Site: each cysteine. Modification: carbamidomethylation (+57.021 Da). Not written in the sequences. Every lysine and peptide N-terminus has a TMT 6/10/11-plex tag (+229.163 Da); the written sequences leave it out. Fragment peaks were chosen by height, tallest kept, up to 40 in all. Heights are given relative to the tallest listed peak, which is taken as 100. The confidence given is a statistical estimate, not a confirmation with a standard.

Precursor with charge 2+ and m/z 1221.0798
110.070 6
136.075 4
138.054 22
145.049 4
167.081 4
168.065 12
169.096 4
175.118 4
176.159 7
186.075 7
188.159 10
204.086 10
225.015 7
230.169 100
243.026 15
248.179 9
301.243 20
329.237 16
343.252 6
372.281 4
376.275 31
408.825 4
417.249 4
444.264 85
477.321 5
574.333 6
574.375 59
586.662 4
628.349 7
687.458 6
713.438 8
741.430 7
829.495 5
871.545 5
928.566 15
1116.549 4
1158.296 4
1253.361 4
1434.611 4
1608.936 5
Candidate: VDPSLMEDS(+79.97)DDGPSLPTK
Confidence: 99%
Modified residues: phosphorylation on S9; Molecular formula: C95[13C]8H168N21[15N]2O40PS; Monoisotopic mass: 2440.1486 Da; Error: -1.5 ppm; Share of listed intensity explained: 68%; Bonds covered: 11 of 17; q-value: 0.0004; Protein: Protein RER1 (RER1, O15258); Position in protein: 87-104; Taxon: Homo sapiens; Residues the ladder does not order: P3-S4, M6-D8, S9-D11, P13-S14
Fragment ions:
ion	m/z
cleaved tag	230.169
a1+	301.243
b1+	329.237
y1+	376.275
b2+	444.264
y2+	477.321
y3+	574.375
b4+	628.349
y4+	687.458
a5+	713.438
b5+	741.430
y6+	871.545
y7+	928.566
b8+	1116.549

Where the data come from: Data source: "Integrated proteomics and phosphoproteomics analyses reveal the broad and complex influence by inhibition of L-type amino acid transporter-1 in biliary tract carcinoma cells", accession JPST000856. Taxonomy: Homo sapiens. Protease for the digest: trypsin. Spectrometer: Q Exactive.